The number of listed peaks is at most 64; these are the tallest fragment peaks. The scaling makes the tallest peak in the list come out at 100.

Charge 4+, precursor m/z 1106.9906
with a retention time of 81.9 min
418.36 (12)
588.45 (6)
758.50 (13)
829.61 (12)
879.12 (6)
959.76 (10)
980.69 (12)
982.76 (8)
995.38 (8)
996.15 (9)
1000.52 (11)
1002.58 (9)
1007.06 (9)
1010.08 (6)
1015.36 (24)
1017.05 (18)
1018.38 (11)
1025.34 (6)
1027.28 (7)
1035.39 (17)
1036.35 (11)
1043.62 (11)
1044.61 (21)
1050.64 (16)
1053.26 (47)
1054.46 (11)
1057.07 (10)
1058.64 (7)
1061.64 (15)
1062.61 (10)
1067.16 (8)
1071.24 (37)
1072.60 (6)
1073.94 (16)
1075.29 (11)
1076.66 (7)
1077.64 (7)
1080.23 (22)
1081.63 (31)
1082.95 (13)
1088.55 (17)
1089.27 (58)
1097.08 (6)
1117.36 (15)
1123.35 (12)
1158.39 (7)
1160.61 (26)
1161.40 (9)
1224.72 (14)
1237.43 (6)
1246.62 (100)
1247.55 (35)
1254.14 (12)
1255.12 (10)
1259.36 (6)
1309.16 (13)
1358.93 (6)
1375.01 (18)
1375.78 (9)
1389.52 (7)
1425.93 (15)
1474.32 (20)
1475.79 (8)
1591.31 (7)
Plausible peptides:
  [TMTpro]-LGLGIDEDEPMTTDDAQSAGDAPSLVEDTEDASHM[Oxidation]EEVD, probable, 85%
  anything else, outside chance, 15%
Modifications: a TMTpro tag on the N-terminus and oxidation on M35 | Calculated monoisotopic mass: 4423.9128 Da | Bond coverage: 15 of 38 | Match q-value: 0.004 | Protein: Heat shock protein 83 (Hsp83, P02828) | Protein positions: 679-717 | Species: Drosophila melanogaster | Neutral mass: 4423.933 Da | Residues the ladder does not order: G2-L3, G4-I5, D6-E7, D8-E9, P10-M11, D14-A16, P23-D39
Assigned peaks:
418.36,b1
588.45,b3
758.50,b5
959.76,y17^2
995.38,y18^2
1002.58,b7
1053.26,y19^2
1072.60,y20-H2O^2
1081.63,y20^2
1097.08,b18^2
1117.36,b8 or y21^2
1160.61,y22^2
1224.72,y23^2
1246.62,b9
1247.55,b9 isotope
1254.14,b22^2
1375.01,y26^2
1425.93,y27^2
1475.79,y28^2

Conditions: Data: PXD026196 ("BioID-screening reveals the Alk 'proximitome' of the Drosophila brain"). Species sampled: Drosophila melanogaster. Streptavidin pull-down of biotinylated proteins from larval brains, on-bead LysC/trypsin digestion, TMTpro labelling, high-pH reversed-phase fractionation; nanoLC C18 on Orbitrap Fusion Lumos, data-dependent SPS-MS3 reporter quantitation. Conditions of this sample: material: larval brain; extract: streptavidin pull-down of biotinylated proteins. For digestion, trypsin was used. Fragmentation was carried out by CID, with Orbitrap Fusion Lumos as the instrument. MS2 resolution: low (0.5 m/z tolerance).